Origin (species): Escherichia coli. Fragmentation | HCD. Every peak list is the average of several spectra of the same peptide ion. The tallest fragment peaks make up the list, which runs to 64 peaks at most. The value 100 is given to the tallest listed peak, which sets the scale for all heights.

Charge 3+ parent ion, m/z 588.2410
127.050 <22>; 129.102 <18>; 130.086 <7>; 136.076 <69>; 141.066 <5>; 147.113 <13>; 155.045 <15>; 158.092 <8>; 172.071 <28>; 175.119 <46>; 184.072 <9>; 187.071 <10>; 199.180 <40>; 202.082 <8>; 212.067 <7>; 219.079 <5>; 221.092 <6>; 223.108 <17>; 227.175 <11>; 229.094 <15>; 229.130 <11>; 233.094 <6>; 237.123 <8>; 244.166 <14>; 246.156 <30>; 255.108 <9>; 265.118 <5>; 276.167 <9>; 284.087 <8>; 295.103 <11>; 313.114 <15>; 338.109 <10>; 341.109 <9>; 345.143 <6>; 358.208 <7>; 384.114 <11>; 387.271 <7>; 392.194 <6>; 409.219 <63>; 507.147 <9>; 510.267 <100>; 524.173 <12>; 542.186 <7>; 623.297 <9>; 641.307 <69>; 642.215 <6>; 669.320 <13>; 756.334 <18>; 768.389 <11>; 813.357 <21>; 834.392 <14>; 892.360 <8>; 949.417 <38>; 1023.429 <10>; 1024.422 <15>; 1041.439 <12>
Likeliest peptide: GNGENSYGGNGDMTYAR (near certain)
Mods: none
Calculated monoisotopic mass: 1761.7013 Da
Bond coverage: 10 of 16
Protein's organism: Escherichia coli
Order not fixed by the main ion series: G1-N2, E4-Y7, G8-N10
Explained peaks:
| m/z | ion |
|---|---|
| 175.119 | y1 |
| 246.156 | y2 |
| 409.219 | y3 |
| 510.267 | y4 |
| 641.307 | y5 |
| 756.334 | y6 |
| 813.357 | y7 |
| 1041.439 | y10 |
| 172.071 | b2 |
| 229.094 | b3 |
| 158.092 | y1-NH3 |
| 229.130 | y2-NH3 |
| 392.194 | y3-NH3 |
| 623.297 | y5-H2O |
| 1023.429 | y10-H2O |
| 1024.422 | y10-NH3 |
| 155.045 | b2-NH3 |
| 212.067 | b3-NH3 |
| 341.109 | b4-NH3 |
| 542.186 | b6-NH3 |
| 184.072 | internal NS-H2O |
| 187.071 | internal GE |
| 202.082 | internal NS |
| 221.092 | internal YG |
| 233.094 | internal MT |
| 237.123 | internal TY-CO |
| 265.118 | internal TY |
| 136.076 | imm(Y) |